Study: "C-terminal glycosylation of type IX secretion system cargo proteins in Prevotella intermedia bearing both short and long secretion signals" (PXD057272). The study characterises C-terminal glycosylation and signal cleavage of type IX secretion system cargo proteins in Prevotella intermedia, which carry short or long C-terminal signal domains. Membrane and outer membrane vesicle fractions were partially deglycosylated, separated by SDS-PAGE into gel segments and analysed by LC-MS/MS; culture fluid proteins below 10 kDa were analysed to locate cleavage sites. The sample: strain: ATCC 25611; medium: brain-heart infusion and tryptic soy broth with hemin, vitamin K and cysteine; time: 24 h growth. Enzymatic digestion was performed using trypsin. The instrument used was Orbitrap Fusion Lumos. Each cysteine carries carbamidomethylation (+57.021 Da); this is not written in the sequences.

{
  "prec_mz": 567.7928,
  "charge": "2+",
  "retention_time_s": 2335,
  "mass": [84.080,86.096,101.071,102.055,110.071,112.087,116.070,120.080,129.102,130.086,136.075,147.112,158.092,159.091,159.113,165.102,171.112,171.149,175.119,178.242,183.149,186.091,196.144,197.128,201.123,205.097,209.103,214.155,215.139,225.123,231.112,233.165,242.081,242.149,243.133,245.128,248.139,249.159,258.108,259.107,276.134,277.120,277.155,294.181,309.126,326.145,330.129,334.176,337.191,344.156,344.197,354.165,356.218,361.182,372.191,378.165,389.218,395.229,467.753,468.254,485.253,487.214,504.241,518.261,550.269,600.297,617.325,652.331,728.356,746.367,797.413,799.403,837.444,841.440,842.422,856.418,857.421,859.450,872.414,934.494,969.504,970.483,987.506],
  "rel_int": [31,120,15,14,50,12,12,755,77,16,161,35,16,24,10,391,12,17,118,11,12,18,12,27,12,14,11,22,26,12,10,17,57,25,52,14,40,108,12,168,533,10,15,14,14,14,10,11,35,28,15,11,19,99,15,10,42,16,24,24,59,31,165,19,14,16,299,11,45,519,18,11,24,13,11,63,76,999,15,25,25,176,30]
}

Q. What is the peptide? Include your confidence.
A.
- FQIEIE(me)GER [fairly high]

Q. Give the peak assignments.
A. [(86.096, "L/I immonium"), (101.071, "Q immonium"), (102.055, "E immonium"), (112.087, "R-17 immonium"), (120.080, "F immonium"), (158.092, "y1-17"), (175.119, "y1"), (214.155, "QI-28 internal"), (215.139, "IE-28 internal"), (225.123, "IE-18 internal"), (242.149, "QI internal"), (243.133, "IE internal"), (248.139, "a2"), (259.107, "b2-17"), (276.134, "b2"), (330.129, "E(me)GE internal"), (344.156, "y3-17"), (356.218, "IEI internal"), (361.182, "y3"), (372.191, "b3-17"), (389.218, "b3"), (485.253, "y8-18(2+)"), (487.214, "y4-17"), (504.241, "y4"), (518.261, "b4"), (600.297, "y5-17"), (617.325, "y5"), (728.356, "y6-18"), (746.367, "y6"), (841.440, "y7-18"), (842.422, "y7-17"), (859.450, "y7"), (969.504, "y8-18"), (970.483, "y8-17"), (987.506, "y8")]

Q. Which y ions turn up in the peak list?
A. y1, y3, y4, y5, y6, y7 and y8.

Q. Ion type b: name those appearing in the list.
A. b2, b3 and b4.

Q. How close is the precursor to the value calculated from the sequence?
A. The calculated m/z is 567.7931, so the error is -0.6 ppm.

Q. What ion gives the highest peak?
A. The m/z 859.450 peak is y7, meaning the last 7 residues (IEIEGER), charge 1+.